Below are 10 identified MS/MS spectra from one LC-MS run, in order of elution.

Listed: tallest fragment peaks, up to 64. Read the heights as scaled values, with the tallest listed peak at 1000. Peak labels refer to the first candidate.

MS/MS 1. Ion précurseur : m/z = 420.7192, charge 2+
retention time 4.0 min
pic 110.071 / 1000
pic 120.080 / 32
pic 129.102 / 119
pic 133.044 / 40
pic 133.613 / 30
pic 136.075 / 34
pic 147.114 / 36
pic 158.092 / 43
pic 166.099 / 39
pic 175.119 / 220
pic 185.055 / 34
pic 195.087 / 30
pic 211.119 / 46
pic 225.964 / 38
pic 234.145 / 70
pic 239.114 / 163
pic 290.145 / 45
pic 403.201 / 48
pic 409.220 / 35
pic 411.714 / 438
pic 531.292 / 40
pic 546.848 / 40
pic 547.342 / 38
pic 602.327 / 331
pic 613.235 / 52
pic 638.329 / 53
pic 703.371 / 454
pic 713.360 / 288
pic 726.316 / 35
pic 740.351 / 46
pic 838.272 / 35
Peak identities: y1 +R at 175.12, y2 +D at 290.15, y4 +LQ at 531.29, y5 +A at 602.33, y6 +T at 703.37, b2 +HT at 239.11, y1-NH3 at 158.09, a2 at 211.12, precursor-H2O++ at 411.71, imm(H) at 110.07
Interpretation: HTALQDR [near certain]
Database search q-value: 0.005 | Residues the ladder does not order: L4-Q5

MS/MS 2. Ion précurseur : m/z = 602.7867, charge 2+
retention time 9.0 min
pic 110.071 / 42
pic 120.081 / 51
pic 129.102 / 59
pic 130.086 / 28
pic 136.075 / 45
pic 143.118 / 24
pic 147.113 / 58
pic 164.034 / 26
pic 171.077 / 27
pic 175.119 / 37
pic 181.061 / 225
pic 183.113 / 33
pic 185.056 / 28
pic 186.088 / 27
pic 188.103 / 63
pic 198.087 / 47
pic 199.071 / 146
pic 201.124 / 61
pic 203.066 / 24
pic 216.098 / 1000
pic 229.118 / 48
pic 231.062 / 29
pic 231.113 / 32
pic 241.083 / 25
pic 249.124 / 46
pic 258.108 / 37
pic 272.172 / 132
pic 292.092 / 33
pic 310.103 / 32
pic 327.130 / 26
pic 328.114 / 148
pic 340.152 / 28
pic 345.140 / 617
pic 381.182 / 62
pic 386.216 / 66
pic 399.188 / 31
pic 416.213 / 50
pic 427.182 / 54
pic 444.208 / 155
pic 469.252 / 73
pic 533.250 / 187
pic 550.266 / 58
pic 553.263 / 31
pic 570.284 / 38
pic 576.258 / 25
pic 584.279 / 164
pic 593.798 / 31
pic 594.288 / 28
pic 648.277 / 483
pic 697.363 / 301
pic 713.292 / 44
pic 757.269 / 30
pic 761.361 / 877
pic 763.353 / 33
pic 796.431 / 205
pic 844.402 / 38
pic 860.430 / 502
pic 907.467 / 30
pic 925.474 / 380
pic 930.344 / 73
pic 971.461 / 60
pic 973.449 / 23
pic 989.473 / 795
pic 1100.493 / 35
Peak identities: y1 +R at 175.12, y2 +P at 272.17, y3 +N at 386.22, y4 +M[Oxidation] at 533.25, y5 +D at 648.28, y6 +L at 761.36, y6++ at 381.18, y7 +V at 860.43, y8 +E at 989.47, b2 +SQ at 216.10, b3 +E at 345.14, b4 +V at 444.21, y4-CH4SO at 469.25, y5-CH4SO at 584.28, y6-CH4SO at 697.36, y7-CH4SO at 796.43, y8-CH4SO at 925.47, y8-H2O at 971.46, y9-H2O++ at 550.27, b2-H2O at 198.09, b2-NH3 at 199.07, b3-H2O at 327.13, b3-NH3 at 328.11, b4-NH3 at 427.18, a2 at 188.10, a4 at 416.21, int(EV-CO) at 201.12, int(EV) at 229.12, int(QE) at 258.11
Interpretation: SQEVLDM[Oxidation]NPR [near certain]
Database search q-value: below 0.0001 | Residues the ladder does not order: S1-Q2

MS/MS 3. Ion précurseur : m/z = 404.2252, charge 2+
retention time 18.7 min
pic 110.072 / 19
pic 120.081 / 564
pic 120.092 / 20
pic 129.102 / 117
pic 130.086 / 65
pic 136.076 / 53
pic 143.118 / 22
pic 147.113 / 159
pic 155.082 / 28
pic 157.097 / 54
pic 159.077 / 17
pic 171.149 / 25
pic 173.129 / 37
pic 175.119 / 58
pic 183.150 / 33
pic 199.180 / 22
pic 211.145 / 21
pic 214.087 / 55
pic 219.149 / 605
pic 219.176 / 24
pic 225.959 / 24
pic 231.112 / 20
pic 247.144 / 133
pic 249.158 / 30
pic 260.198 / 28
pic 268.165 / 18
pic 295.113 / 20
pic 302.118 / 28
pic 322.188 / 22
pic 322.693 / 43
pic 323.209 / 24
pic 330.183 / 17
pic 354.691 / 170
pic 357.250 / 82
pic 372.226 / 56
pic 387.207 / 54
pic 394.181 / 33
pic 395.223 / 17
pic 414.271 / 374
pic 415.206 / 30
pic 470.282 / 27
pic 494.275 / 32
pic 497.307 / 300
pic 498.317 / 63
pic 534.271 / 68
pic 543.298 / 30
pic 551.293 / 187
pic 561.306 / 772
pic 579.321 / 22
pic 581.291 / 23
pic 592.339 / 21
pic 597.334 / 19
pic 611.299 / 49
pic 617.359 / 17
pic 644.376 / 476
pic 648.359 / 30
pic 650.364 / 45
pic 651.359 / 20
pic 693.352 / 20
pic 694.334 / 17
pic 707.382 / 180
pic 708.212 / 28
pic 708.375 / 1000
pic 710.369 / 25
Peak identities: y1 +K at 147.11, y2 +L at 260.20, y3 +P at 357.25, y4 +G at 414.27, y5 +M[Oxidation] at 561.31, y6 +F at 708.38, y6++ at 354.69, b2 +VF at 247.14, b3 +M[Oxidation] at 394.18, y1-H2O at 129.10, y1-NH3 at 130.09, y5-CH4SO at 497.31, y6-CH4SO at 644.38, y6-CH4SO++ at 322.69, b3-CH4SO at 330.18, a2 at 219.15, precursor-CH4SO++ at 372.23, precursor-H2O++ at 395.22, int(GP) at 155.08, int(PL-CO) at 183.15, int(PL) at 211.15, int(GPL) at 268.17, int(FM[Oxidation]) at 295.11, int(M[Oxidation]GP) at 302.12, imm(F) at 120.08
Interpretation: VFM[Oxidation]GPLK [near certain]
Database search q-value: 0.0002 | Residues the ladder does not order: none

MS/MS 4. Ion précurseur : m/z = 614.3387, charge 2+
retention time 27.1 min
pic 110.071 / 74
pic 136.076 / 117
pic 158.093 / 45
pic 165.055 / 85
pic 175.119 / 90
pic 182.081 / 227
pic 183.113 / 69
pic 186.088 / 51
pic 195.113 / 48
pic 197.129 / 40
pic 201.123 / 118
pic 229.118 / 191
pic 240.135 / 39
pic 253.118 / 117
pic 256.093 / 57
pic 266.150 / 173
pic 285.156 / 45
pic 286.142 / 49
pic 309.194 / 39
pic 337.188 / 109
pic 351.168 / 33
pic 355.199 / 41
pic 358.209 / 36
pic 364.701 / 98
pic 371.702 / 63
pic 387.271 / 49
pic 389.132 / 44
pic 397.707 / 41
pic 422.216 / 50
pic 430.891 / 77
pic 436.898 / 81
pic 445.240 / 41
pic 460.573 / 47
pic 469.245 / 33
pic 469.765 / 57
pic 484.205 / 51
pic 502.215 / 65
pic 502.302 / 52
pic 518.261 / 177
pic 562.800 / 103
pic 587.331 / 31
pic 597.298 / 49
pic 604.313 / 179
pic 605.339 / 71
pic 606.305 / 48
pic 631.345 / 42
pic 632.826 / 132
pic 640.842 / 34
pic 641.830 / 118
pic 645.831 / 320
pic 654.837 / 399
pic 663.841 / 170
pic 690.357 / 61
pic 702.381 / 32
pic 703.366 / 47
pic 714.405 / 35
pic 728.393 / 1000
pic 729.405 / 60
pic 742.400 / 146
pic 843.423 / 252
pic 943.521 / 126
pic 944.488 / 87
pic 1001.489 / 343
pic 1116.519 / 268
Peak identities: y3 +PNK at 358.21, y4 +S at 445.24, y7 +SGL at 702.38, y10 +GAL at 943.52, b2 +NA at 186.09, b3 +V at 285.16, a2 at 158.09, precursor-H2O++ at 605.34
Interpretation: NAVGALSGLSPNK [very likely]
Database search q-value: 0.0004 | Residues the ladder does not order: N1-A2, G4-L6, S7-L9, P11-K13

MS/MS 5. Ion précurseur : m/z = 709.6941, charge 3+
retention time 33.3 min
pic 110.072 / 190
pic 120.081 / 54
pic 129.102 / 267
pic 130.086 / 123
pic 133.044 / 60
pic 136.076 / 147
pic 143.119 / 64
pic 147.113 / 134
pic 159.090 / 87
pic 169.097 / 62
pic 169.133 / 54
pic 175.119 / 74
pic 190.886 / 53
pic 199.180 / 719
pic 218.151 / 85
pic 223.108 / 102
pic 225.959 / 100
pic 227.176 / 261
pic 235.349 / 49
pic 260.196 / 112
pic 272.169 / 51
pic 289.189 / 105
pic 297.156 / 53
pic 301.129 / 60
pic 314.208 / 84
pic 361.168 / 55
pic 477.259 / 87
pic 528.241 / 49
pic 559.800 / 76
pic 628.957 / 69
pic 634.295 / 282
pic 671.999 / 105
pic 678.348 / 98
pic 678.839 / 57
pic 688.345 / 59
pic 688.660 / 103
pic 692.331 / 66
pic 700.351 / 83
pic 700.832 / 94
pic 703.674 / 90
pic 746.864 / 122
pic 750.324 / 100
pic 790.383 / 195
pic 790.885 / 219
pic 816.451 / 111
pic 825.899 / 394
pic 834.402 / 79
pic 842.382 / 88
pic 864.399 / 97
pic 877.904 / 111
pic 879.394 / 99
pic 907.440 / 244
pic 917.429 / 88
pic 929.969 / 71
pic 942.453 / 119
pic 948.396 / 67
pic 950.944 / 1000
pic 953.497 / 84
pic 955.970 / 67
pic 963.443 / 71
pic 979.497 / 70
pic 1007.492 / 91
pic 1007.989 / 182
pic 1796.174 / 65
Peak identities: y1 +K at 147.11, y2 +A at 218.15, y3 +A at 289.19, y8 at 816.45, y9 +H at 953.50, y9++ at 477.26, y12++ +C[Carbamidomethyl]LE at 678.35, y13++ +H at 746.86, y14++ +S at 790.38, y15++ +A at 825.90, y16++ +Y at 907.44, y17++ +S at 950.94, y18++ +L at 1007.49, y18+++ at 672.00, b2 +LL at 227.18, b3 +S at 314.21, y1-H2O at 129.10, y1-NH3 at 130.09, a2 at 199.18, imm(H) at 110.07, imm(C(cam)) at 133.04, imm(Y) at 136.08, y14++ 13C at 790.89, y18++ 13C at 1007.99
Interpretation: LLSYASHC[Carbamidomethyl]LEHGDLELAAK [very likely]
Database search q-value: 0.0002 | From protein: MICOS complex subunit MIC60 (immt, A0A2U9C7P0) | Taxon: Scophthalmus maximus | Residues the ladder does not order: C8-E10, G12-L16

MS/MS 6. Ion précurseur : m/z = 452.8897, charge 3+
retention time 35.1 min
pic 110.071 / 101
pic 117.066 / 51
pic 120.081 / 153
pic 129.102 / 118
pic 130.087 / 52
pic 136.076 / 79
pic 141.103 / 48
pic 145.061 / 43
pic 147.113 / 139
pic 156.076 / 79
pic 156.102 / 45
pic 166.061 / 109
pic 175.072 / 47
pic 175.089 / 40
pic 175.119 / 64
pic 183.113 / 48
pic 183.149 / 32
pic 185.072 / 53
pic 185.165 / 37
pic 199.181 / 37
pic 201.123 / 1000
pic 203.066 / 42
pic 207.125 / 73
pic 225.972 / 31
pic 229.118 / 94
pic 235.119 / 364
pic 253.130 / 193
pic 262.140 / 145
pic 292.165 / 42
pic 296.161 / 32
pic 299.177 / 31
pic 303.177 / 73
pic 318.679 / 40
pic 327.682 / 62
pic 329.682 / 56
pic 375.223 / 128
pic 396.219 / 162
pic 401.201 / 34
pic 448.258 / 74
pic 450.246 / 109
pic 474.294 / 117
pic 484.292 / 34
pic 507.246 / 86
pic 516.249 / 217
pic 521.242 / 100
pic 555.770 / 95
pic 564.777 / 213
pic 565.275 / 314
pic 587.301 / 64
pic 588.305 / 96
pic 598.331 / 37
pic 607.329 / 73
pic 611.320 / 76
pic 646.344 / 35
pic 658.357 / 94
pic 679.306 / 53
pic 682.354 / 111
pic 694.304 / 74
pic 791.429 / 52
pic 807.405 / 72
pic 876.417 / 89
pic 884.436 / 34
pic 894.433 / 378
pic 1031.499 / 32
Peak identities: y1 +R at 175.12, y2 +Q at 303.18, y3 +F at 450.25, y4 +D at 565.28, y6 +LE at 807.41, y7 +S at 894.43, y8 +H at 1031.50, y8++ at 516.25, y9++ +P at 564.78, b2 +DL at 229.12, y7-H2O at 876.42, y8-H2O++ at 507.25, y9-H2O++ at 555.77, a2 at 201.12, int(PH-CO) at 207.13, int(PH) at 235.12, int(PHSLED) at 679.31, imm(H) at 110.07, imm(F) at 120.08
Interpretation: DLPHSLEDFQR [near certain]
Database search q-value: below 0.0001 | Residues the ladder does not order: D1-L2, L6-E7

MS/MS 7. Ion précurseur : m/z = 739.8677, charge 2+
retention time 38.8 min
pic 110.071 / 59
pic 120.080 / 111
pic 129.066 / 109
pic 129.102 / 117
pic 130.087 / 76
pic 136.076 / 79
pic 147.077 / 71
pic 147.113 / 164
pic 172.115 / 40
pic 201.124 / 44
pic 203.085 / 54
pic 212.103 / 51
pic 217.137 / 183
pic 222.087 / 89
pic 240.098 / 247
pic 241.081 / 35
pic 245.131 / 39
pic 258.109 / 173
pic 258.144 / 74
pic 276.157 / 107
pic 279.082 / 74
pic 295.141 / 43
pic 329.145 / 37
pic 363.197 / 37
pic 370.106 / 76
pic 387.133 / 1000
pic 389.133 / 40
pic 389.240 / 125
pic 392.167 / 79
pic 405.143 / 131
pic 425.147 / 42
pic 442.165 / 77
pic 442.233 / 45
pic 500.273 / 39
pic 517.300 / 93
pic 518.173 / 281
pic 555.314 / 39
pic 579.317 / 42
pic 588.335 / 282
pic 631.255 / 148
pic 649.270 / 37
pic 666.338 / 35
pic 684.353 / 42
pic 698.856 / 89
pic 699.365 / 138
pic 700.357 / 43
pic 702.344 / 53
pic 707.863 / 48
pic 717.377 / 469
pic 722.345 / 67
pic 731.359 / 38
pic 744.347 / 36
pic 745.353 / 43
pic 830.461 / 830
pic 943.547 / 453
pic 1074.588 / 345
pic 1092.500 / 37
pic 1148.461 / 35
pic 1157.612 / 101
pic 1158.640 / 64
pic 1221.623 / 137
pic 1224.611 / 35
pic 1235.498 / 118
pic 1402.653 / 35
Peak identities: y1 +K at 147.11, y2 +E at 276.16, y3 +L at 389.24, y4 +Q at 517.30, y5 +A at 588.34, y6 +E at 717.38, y7 +L at 830.46, y8 +L at 943.55, y9 +M at 1074.59, y10 +M[Oxidation] at 1221.62, b2 +EQ at 258.11, b3 +M[Oxidation] at 405.14, b5 +ML at 649.27, y1-H2O at 129.10, y1-NH3 at 130.09, y2-H2O at 258.14, y4-NH3 at 500.27, y6-H2O at 699.37, y6-NH3 at 700.36, y11-H2O++ at 666.34, b2-H2O at 240.10, b2-NH3 at 241.08, b3-H2O at 387.13, b4-H2O at 518.17, b5-H2O at 631.26, b6-H2O at 744.35, precursor-CH4SO++ at 707.86, precursor-NH3++ at 731.36, int(ML-CO) at 217.14, int(ML) at 245.13, int(M[Oxidation]M) at 279.08, int(EAQ) at 329.15, int(M[Oxidation]ML) at 392.17, int(LEAQ) at 442.23
Interpretation: EQM[Oxidation]MLLEAQLEK [near certain]
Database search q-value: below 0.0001 | Residues the ladder does not order: E1-Q2

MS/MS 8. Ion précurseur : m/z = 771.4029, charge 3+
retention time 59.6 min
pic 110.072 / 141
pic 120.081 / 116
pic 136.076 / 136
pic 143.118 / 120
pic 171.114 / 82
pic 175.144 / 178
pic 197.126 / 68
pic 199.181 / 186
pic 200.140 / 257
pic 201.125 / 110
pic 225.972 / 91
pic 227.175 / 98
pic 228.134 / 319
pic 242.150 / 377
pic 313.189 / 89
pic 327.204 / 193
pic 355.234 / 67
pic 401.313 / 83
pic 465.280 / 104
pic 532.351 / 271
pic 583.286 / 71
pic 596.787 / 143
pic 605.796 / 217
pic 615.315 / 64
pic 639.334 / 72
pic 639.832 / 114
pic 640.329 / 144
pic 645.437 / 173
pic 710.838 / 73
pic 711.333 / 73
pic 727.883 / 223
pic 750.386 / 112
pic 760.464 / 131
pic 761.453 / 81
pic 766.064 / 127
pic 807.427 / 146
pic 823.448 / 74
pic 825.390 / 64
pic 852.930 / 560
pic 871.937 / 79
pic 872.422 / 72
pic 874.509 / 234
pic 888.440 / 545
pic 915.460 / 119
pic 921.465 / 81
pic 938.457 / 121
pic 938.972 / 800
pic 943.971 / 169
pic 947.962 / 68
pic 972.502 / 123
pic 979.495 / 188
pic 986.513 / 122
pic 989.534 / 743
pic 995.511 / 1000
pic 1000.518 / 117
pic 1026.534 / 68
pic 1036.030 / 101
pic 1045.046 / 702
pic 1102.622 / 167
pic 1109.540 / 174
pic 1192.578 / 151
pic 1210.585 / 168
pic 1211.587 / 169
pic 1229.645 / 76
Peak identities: y8 at 750.39, y10 +LH at 1000.52, y17++ at 807.43, y18++ +E at 871.94, y19++ +S at 915.46, y20++ +G at 943.97, y21++ +A at 979.50, y22++ +L at 1036.03, b2 +GL at 171.11, b3 +A at 242.15, b4 +L at 355.23, b22++ at 989.53, y12-NH3 at 1211.59, b6-H2O at 465.28, a2 at 143.12, int(ALAG) at 313.19, imm(H) at 110.07
Interpretation: GLALAGSEGGASILDLHSGALSMGK [very likely]
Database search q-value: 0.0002 | Residues the ladder does not order: G1-L2, G9-D15, L16-H17, S18-S22, M23-K25

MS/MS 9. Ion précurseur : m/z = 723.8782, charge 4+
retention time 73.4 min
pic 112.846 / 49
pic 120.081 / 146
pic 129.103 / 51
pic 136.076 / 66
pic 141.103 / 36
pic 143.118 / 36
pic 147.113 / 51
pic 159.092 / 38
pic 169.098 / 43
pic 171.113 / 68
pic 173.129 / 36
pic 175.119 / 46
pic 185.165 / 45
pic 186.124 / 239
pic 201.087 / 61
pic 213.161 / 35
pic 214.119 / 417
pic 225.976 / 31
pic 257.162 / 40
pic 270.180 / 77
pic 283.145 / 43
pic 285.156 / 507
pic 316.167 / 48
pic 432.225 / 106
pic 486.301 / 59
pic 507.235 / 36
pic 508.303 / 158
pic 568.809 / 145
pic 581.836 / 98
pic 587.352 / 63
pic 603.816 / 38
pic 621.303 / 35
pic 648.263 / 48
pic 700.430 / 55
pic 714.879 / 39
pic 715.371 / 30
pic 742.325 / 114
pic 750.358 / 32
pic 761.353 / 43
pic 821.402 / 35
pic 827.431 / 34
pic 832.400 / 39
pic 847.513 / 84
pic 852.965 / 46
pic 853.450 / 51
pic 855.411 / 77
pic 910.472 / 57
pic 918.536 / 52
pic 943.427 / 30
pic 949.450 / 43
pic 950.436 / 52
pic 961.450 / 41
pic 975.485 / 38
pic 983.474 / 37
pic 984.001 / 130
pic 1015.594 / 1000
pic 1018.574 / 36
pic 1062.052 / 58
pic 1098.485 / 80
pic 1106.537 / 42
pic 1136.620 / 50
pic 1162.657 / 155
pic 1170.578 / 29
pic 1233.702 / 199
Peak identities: y1 +R at 175.12, y16++ at 852.97, y17++ +D at 910.47, y18++ +F at 984.00, y20++ +GV at 1062.05, y22++ +GC[Carbamidomethyl] at 1170.58, b2 +VA at 171.11, b3 +V at 270.18, b9 at 827.43, y18-NH3++ at 975.49, a2 at 143.12, imm(F) at 120.08
Interpretation: VAVVLAGC[Carbamidomethyl]GVFDGSEIHEASAVLVHLSR [very likely]
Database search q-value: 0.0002 | Residues the ladder does not order: V1-A2, V4-A6, G7-C8, G13-S27
Further peaks fit a co-eluting peptide: NVAFPAFLTPTLR (2+), giving b2 at 214.12, b3 at 285.16, b4 at 432.23, y4 at 486.30, y5 at 587.35, y9 at 1015.59, y10 at 1162.66, y11 at 1233.70

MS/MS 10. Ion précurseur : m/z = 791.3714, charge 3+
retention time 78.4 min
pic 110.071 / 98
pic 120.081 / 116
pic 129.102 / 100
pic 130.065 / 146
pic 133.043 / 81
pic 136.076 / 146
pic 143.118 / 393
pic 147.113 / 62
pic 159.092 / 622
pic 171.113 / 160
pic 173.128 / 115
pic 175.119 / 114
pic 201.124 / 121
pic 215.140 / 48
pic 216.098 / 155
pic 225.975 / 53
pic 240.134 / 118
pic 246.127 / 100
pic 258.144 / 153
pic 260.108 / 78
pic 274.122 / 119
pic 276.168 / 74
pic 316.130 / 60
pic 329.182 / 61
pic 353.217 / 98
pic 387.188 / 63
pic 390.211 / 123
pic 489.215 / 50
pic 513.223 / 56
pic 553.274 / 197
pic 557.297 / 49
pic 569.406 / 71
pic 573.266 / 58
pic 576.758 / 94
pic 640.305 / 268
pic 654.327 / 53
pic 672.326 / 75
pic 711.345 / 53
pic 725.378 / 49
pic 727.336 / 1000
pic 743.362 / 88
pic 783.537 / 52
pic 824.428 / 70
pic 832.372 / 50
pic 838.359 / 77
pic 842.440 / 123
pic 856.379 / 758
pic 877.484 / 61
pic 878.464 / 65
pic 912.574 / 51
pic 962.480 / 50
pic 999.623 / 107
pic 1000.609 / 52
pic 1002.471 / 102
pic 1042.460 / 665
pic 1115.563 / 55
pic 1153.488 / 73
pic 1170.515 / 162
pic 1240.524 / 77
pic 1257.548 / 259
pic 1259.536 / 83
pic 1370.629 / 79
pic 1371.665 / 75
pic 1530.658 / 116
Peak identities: y1 +R at 175.12, y2 +T at 276.17, y3 +N at 390.21, y4 +Y at 553.27, y5 +S at 640.31, y6 +S at 727.34, y7 +E at 856.38, y8 +W at 1042.46, y9 +Q at 1170.52, y10 +S at 1257.55, y11 +L at 1370.63, y12 +C[Carbamidomethyl] at 1530.66, b2 +GI at 171.11, b3 +S at 258.14, b6 +LAD at 557.30, b7 +W at 743.36, b8 +V at 842.44, b9 +C[Carbamidomethyl] at 1002.47, b10 +L at 1115.56, y7-H2O at 838.36, y8-NH3++ at 513.22, y9-NH3 at 1153.49, y9-H2O++ at 576.76, y10-NH3 at 1240.52, b3-H2O at 240.13, b4-H2O at 353.22, b8-H2O at 824.43, a2 at 143.12, int(IS-CO) at 173.13, int(IS) at 201.12, int(SQ) at 216.10, int(C[Carbamidomethyl]L-CO) at 246.13, int(VC[Carbamidomethyl]) at 260.11, int(C[Carbamidomethyl]L) at 274.12, int(WE) at 316.13, int(LSQ) at 329.18, int(SLAD) at 387.19, int(C[Carbamidomethyl]LSQ) at 489.22, imm(C(cam)) at 133.04, imm(Y) at 136.08, imm(W) at 159.09
Interpretation: GISLADWVC[Carbamidomethyl]LSQWESSYNTR [near certain]
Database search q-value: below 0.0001 | Residues the ladder does not order: G1-I2, L4-D6

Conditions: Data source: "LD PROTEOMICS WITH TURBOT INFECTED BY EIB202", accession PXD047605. The material is from Scophthalmus maximus. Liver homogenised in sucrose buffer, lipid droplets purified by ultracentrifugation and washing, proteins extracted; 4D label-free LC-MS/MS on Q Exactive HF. Experimental condition: material: liver lipid droplets; time: 48 hours post-injection; treatment: PBS injection (control). Proteins were subjected to digestion with trypsin. Data were collected with HCD fragmentation on Q Exactive HF.